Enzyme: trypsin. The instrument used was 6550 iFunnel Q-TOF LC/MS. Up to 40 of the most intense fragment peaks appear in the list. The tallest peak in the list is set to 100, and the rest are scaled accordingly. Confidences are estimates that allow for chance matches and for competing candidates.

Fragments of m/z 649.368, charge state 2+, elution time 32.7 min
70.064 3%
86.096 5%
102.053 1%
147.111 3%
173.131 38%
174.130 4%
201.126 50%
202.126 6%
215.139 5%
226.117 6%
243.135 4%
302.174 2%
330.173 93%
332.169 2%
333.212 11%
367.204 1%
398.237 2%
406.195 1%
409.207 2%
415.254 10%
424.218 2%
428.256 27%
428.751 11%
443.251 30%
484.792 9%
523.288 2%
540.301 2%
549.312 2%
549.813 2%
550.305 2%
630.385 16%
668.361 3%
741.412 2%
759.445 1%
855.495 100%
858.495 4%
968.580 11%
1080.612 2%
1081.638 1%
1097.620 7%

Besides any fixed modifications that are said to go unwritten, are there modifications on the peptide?
No, none.

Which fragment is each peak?
147.111 y1, 333.212 y3, 630.385 y6, 855.495 y8, 428.256 y8²⁺, 968.580 y9, 484.792 y9²⁺, 1097.620 y10, 549.312 y10²⁺, 201.126 b2, 443.251 b4, 540.301 b5, 668.361 b6, 415.254 y4-NH3, 741.412 y7-NH3, 173.131 a2, 302.174 a3, 215.139 internal-LE-CO, 226.117 internal-PQ, 243.135 internal-LE, 424.218 internal-PQPT, 523.288 internal-PQPTV, 70.064 imm P, 86.096 imm L/I, 549.813 y10²⁺ isotope

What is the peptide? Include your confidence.
SLELPQPTVSVK, very high, 99%

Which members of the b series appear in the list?
b2, b4, b5 and b6.

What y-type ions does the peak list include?
y1, y3, y6, y8, y9 and y10.

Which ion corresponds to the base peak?
The m/z 855.495 peak is y8, meaning the last 8 residues (PQPTVSVK), charge 1+.